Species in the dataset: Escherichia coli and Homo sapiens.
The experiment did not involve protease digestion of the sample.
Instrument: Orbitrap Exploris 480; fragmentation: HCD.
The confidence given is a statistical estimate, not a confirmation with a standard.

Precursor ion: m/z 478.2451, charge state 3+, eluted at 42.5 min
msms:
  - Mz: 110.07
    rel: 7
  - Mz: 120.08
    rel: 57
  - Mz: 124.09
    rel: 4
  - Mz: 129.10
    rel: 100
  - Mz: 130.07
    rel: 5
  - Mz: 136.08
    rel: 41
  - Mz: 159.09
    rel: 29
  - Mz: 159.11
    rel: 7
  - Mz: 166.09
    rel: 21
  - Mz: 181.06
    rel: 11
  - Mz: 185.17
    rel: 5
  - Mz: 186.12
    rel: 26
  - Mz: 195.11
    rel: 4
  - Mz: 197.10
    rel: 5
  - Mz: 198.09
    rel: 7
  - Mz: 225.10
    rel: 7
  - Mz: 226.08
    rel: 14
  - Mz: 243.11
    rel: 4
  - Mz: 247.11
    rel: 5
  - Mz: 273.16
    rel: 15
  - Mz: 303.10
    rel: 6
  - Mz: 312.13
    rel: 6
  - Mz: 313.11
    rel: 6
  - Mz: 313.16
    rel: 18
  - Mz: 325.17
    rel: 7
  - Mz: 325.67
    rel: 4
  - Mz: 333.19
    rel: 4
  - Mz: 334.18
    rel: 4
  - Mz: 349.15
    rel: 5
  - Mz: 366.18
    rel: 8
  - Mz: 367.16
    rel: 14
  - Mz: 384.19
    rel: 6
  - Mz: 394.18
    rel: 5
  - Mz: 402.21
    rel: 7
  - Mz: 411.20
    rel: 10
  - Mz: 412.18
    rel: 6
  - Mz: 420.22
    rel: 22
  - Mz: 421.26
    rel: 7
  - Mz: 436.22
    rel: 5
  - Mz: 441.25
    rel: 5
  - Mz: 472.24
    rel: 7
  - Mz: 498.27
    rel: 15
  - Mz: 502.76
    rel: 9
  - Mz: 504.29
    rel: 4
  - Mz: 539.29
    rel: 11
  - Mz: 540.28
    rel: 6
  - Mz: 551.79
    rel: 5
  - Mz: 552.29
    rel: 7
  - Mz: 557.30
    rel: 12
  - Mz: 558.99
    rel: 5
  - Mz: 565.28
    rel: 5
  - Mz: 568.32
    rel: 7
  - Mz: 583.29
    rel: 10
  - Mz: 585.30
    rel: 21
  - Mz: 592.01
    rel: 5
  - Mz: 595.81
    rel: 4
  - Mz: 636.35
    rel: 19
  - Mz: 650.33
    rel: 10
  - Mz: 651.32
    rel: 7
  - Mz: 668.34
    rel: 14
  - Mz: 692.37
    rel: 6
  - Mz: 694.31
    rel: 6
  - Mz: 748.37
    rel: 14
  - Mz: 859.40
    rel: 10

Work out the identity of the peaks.
120.08 is immonium F; 136.08 is immonium Y; 166.09 is y1; 186.12 is int. GK; 225.10 is b2-18; 226.08 is b2-17; 243.11 is b2; 273.16 is int. SGK; 312.13 is b3-18; 313.11 is b3-17; 313.16 is y2; 333.19 is int. GKF; 334.18 is b6-18^2+; 366.18 is y6-17^2+; 411.20 is b4-18; 412.18 is b4-17; 420.22 is int. KQY; 436.22 is int. YSGK; 441.25 is y3; 472.24 is p-18^3+; 498.27 is y4; 502.76 is y8^2+; 539.29 is b5-18; 540.28 is b5-17; 551.79 is b10-18^2+; 557.30 is b5; 585.30 is y5; 595.81 is y10^2+; 668.34 is b6-17; 748.37 is y6; 859.40 is y7-17

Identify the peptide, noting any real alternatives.
QNSVKQYSGKFF
Estimated confidence: high
Lower-ranked matches: none close